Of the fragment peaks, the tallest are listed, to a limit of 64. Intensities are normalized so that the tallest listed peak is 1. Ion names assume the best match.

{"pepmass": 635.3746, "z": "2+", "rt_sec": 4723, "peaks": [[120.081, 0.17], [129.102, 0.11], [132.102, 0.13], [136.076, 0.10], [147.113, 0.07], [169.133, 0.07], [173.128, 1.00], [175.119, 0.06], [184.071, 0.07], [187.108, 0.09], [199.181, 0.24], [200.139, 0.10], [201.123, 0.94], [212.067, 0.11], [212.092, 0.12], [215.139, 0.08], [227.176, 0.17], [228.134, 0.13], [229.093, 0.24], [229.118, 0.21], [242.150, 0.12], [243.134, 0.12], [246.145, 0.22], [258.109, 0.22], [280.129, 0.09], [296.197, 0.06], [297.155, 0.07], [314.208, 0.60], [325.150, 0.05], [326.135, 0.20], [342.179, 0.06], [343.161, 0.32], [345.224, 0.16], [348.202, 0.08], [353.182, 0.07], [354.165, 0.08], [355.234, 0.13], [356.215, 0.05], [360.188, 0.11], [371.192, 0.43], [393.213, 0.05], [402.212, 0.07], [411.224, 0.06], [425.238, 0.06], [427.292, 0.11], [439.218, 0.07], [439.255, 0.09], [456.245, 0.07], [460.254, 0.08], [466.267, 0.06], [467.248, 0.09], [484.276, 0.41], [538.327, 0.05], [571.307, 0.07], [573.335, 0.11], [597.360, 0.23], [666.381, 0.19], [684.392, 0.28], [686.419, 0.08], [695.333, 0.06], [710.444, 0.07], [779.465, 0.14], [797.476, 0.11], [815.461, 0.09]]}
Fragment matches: y1 at 132.102; a2 at 173.128; int. LI-CO at 199.181; b2 at 201.123; int. EL-CO at 215.139; int. LI at 227.176; y2-H2O at 228.134; int. NN at 229.093; y2-NH3 at 229.118; int. IQ at 242.150; int. EL at 243.134; y2 at 246.145; int. QE at 258.109; b3-H2O at 296.197; b3 at 314.208; y3-H2O at 342.179; y3-NH3 at 343.161; int. IQE-H2O at 353.182; int. LIQ at 355.234; int. ELI at 356.215; y3 at 360.188; int. IQE at 371.192; b4 at 427.292; y4-NH3 at 456.245; int. LIQE at 484.276; b5-NH3 at 538.327; b6-H2O at 666.381; b6 at 684.392; b7-H2O at 779.465; b7 at 797.476
Hits:
  TVLIQELINNI (99%)
Modifications: none
Formula: C57H100N14O18
Precursor mass error: +0.5 ppm
Share of listed intensity explained: 69%
Bond coverage: 8 of 10
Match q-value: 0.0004
Neutral mass: 1268.735 Da
Peptide ends: one end was not made by the enzyme

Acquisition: Derived from Dehalobacter restrictus. Proteins were digested with trypsin. Which instrument and fragmentation? Orbitrap Exploris 480 and HCD.